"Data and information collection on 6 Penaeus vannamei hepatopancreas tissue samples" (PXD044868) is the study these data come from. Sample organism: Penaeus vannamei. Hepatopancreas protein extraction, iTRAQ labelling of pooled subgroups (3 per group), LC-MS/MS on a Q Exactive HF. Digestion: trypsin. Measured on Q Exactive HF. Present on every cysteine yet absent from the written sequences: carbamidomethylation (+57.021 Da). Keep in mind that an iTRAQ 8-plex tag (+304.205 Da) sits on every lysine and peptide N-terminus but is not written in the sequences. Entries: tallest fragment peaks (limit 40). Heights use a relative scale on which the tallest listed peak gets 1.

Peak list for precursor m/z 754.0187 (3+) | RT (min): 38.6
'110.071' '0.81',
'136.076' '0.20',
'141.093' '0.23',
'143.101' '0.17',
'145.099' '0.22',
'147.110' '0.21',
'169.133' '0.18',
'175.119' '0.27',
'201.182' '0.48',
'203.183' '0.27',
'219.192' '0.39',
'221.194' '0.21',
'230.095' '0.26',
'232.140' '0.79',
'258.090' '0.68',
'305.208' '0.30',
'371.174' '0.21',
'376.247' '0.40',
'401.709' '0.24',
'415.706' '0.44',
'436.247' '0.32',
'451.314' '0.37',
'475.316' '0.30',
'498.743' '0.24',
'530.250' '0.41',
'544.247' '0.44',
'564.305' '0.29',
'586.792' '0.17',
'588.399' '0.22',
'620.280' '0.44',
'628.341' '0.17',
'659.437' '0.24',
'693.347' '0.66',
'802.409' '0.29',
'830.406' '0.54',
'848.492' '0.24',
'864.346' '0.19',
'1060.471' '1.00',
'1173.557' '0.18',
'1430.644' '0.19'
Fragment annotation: 1060.471 (y9+), 110.071 (immonium H), 232.140 (y2+), 258.090 (internal-PC), 693.347 (b3+), 830.406 (b4+), 544.247 (b6++), 415.706 (b4++), 620.280 (y5+), 436.247 (b1+), 564.305 (b2+), 802.409 (a4+), 175.119 (y1+), 230.095 (internal-PC-CO), 371.174 (internal-PCL), 864.346 (y7+), 1430.644 (y12+), 1173.557 (y10+)
Sequence: MQEHPCLPVEDLCDGR
Confidence: 99%
Chemical formula: C86[13C]7H150N27[15N]O31S3 | Calculated monoisotopic mass: 2259.0389 Da | Precursor error: -2.1 ppm | Bond coverage: 10 of 15 | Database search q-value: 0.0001 | Precursor neutral mass: 2259.034 Da | Order taken from the database: P5-C6, P8-V9, E10-D11, L12-D14